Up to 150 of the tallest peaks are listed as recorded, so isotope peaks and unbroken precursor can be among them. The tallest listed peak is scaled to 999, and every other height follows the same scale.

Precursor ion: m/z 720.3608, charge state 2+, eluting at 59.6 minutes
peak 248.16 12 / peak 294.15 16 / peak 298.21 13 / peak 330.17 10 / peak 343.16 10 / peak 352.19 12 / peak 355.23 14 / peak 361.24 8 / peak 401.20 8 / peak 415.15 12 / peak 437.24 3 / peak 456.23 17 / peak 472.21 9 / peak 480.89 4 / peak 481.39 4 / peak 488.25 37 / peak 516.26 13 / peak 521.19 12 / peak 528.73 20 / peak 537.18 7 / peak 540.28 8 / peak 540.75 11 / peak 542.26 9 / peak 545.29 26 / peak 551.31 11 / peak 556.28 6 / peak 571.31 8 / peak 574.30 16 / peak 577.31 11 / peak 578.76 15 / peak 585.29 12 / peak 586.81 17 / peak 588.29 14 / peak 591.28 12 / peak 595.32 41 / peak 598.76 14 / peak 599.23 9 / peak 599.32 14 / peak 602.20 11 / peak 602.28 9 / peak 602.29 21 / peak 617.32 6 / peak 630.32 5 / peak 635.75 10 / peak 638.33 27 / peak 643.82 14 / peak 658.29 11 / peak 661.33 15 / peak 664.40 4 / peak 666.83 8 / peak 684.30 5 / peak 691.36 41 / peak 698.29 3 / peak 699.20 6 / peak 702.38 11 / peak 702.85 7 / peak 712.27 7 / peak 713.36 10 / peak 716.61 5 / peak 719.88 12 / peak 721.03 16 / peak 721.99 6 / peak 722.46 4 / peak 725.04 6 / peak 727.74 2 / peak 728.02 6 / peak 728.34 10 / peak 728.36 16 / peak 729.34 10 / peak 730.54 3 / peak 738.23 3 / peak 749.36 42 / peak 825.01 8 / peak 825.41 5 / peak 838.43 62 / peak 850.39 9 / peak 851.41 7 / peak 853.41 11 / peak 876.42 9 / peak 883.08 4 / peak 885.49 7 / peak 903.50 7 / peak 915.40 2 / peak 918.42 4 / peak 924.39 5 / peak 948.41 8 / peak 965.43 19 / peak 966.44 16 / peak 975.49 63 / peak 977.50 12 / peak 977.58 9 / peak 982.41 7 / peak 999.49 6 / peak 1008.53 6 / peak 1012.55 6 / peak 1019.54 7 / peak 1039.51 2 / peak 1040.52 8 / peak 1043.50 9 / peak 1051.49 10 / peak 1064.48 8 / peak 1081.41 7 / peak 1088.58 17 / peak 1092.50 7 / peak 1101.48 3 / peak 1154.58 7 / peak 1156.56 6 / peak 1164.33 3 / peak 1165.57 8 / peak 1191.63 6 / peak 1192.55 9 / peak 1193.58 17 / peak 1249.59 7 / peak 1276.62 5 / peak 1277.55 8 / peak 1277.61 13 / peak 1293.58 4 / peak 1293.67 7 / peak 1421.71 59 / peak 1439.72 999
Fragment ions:
y2: 248.16
y6: 691.36
y7: 838.43
y8: 975.49
y8++: 488.25
y9: 1088.58
y10++: 595.32
b5: 602.29
b6: 749.36
b8: 965.43
b10: 1192.55
y10-NH3++: 586.81
y11-NH3++: 630.32
a5: 574.30
p: 1439.72
b8 M+1: 966.44
Hits:
- YSTLHFTDNLTK (99%)
Modifications: none; Precursor mass error: -1.5 ppm; Share of listed intensity explained: 59%; Cleavages seen: 7 of 11; Protein: TonB-dependent transporter Oar-like beta-barrel domain-containing protein (Fjoh_3841, A5FD66); Residues: 487-498; Measured neutral mass: 1438.707 Da; Cleavage: one end was not made by the enzyme; Order taken from the database: Y1-S2, T7-D8, N9-L10, T11-K12

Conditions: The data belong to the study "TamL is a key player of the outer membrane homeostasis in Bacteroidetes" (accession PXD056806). Sample organism: Flavobacterium johnsoniae. Experimental condition: medium: CYE medium. Digestion was done with trypsin. Measured on timsTOF Pro.